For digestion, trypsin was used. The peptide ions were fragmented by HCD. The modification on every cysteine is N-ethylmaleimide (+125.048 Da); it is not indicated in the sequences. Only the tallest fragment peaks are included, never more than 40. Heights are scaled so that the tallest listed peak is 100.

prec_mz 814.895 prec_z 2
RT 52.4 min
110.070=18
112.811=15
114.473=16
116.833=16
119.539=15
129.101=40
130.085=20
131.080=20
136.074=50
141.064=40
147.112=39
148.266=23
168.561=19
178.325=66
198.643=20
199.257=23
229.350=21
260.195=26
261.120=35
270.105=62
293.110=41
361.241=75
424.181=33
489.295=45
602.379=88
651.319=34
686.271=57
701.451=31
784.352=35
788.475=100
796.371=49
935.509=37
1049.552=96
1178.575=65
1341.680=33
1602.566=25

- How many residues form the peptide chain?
  Residues: 14.

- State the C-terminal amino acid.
  It is lysine (K).

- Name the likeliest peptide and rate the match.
  GTEYENM[+15.9949]SVLQTLK, very high

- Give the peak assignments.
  [(129.101, "y1-H2O"), (130.085, "y1-NH3"), (131.080, "a2"), (136.074, "Y immonium"), (141.064, "b2-H2O"), (147.112, "y1"), (260.195, "y2"), (270.105, "b3-H2O"), (293.110, "internal EY"), (361.241, "y3"), (489.295, "y4"), (602.379, "y5"), (701.451, "y6"), (788.475, "y7"), (935.509, "y8"), (1049.552, "y9"), (1178.575, "y10"), (1341.680, "y11")]

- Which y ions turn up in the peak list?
  y1, y2, y3, y4, y5, y6, y7, y8, y9, y10 and y11.

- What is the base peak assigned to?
  That's y7 at m/z 788.475, in other words the last 7 residues (SVLQTLK), charge 1+.

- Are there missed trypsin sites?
  No.